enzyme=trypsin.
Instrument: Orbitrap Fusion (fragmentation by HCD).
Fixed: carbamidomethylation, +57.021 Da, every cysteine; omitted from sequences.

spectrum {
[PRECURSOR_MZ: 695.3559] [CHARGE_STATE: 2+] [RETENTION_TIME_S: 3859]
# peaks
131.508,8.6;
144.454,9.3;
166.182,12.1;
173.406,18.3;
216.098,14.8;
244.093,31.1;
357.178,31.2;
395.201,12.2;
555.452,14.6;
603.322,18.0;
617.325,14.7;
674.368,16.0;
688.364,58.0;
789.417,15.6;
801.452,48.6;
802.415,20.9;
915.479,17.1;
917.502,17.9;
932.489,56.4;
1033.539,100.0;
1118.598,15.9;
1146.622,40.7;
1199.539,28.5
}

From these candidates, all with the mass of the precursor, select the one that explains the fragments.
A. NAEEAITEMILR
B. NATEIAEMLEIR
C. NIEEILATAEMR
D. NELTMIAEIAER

Answer: D
The number of matched b and y ions is 0 for A, 0 for B, 2 for C and 8 for D.

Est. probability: 0.99
Fragment matches: y9 1033.539, y6 688.364, y8 932.489, y7 801.452, y10 1146.622, b3 357.178, b2 244.093, a2 216.098, y5 617.325